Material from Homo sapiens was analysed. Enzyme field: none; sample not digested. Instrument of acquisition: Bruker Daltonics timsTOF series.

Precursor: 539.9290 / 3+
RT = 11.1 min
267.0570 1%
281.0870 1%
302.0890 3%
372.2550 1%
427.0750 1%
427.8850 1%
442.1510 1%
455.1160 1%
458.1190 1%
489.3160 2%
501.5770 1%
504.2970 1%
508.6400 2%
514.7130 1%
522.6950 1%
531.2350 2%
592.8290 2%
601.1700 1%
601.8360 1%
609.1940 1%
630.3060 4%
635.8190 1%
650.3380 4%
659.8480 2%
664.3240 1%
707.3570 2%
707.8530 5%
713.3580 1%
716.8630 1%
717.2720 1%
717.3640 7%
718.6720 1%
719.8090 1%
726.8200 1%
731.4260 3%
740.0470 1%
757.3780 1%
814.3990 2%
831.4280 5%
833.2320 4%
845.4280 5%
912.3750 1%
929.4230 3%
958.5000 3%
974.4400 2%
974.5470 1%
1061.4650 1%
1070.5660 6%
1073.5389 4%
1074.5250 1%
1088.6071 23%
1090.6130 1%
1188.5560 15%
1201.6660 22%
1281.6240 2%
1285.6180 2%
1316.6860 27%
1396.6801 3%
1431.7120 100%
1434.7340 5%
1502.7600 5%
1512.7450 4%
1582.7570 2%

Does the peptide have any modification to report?
None.

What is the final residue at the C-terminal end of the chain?
Lysine [K].

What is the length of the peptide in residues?
The peptide is 14 residues long.

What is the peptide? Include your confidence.
DADDINSRVEMKPK - 95%

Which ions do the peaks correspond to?
372.2550  y(3)
731.4260  y(6)
974.5470  y(8)
1088.6071  y(9)
1201.6660  y(10)
1316.6860  y(11)
1431.7120  y(12)
1502.7600  y(13)
302.0890  b(3)
1070.5660  y(9)-H2O
592.8290  y(10)-NH3++
650.3380  y(11)-NH3++
707.3570  y(12)-H2O++
707.8530  y(12)-NH3++